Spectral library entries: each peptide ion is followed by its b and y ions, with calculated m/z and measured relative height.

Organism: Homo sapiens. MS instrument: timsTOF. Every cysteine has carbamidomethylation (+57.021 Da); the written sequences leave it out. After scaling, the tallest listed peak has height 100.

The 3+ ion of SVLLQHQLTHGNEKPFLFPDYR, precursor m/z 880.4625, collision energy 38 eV
338.182;76% y2
413.276;40% b4
527.771;25% y8++
541.334;51% b5
550.262;41% y4
678.393;31% b6
697.330;51% y5
729.378;40% b13++
741.872;43% y12++
793.426;100% b14++
810.402;58% y13++
917.468;35% y15++
957.483;62% y7
1020.584;34% b9
1045.563;38% b18++
1050.026;46% y17++
1054.536;34% y8
1114.056;51% y18++
1151.603;46% b20++
1157.643;40% b10
1182.631;17% y9

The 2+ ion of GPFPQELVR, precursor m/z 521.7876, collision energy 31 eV
302.150;20% b3
387.271;23% y3
399.203;39% b4
516.314;24% y4
644.373;9% y5
741.425;100% y6
888.494;47% y7

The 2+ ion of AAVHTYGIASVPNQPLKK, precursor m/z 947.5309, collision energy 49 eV
379.209;54% b4
388.292;28% y3
480.257;87% b5
485.345;100% y4
613.403;30% y5
643.320;30% b6
700.341;10% b7
813.425;56% b8
824.499;21% y7
884.462;27% b9
923.567;79% y8
1010.599;43% y9
1070.563;20% b11
1081.636;33% y10
1251.742;35% y12
1409.717;7% b14

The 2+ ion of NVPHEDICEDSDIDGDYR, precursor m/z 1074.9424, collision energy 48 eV
311.171;88% b3
338.182;89% y2
448.230;72% b4
510.231;92% y4
625.258;55% y5
692.300;89% b6
738.342;100% y6
805.384;25% b7
853.369;48% y7
940.401;84% y8
1055.428;86% y9
1184.470;25% y10

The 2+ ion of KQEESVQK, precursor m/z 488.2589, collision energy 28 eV
515.246;60% b4
590.314;58% y5
602.278;54% b5
701.346;70% b6
719.357;79% y6
829.405;100% b7
847.416;29% y7